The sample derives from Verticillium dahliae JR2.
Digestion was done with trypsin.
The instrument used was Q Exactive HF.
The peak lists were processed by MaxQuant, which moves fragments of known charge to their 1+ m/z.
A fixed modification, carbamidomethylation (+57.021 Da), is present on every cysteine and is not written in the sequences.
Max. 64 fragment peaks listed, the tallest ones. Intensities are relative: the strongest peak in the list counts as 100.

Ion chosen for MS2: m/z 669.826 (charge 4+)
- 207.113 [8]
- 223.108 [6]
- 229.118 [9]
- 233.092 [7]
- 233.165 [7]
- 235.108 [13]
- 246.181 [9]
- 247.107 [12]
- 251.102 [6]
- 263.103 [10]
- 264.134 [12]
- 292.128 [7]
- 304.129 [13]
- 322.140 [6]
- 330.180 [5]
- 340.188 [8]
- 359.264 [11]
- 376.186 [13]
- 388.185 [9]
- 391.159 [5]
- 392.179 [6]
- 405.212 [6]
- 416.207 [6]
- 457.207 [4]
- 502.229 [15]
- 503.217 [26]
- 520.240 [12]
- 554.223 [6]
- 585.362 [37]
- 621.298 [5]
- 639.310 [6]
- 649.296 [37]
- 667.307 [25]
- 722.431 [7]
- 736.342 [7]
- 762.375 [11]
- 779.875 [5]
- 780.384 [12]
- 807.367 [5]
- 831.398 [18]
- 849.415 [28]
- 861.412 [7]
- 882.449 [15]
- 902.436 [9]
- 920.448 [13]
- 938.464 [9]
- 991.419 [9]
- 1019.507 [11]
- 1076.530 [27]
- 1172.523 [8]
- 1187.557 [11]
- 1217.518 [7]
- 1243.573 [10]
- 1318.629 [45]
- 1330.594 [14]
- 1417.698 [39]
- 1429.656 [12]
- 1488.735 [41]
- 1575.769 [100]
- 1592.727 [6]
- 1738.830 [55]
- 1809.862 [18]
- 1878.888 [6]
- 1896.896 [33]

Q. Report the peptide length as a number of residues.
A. 23 residues in total.

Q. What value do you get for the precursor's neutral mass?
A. It comes to 2675.275 Da, via (m/z − 1.00728) × 4.

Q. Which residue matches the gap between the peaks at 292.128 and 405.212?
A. The match is leucine or isoleucine (L/I): gap 113.084, residue mass 113.084.

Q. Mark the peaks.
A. 207.113 = int(AY-CO); 223.108 = int(YS-CO); 229.118 = int(LD); 233.092 = int(YS-H2O); 235.108 = int(AY); 246.181 = y2; 251.102 = int(YS); 263.103 = int(DF); 264.134 = a2; 292.128 = b2; 304.129 = int(SAY-H2O); 322.140 = int(SAY); 340.188 = int(PEL); 359.264 = y3; 376.186 = int(LDF); 388.185 = b3-NH3; 392.179 = int(YLD); 405.212 = b3; 502.229 = b4-H2O; 503.217 = b4-NH3; 520.240 = b4; 585.362 = y5; 639.310 = a5; 649.296 = b5-H2O; 667.307 = b5; 762.375 = b6-H2O; 779.875 = y14-NH3++; 780.384 = b6; 849.415 = b7-H2O; 861.412 = y15-NH3++; 882.449 = y7; 920.448 = b8-H2O; 938.464 = b8; 1019.507 = y8; 1076.530 = y9; 1187.557 = y10-NH3; 1318.629 = y11; 1417.698 = y12; 1488.735 = y13; 1575.769 = y14; 1738.830 = y15; 1809.862 = y16; 1878.888 = y17-H2O; 1896.896 = y17

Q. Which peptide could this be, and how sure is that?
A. QYLDFLSAYSAVNQGHCHPELVK (99%)

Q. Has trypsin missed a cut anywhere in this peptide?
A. No.

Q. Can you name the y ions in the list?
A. y2, y3, y5, y7, y8, y9, y11, y12, y13, y14, y15, y16 and y17.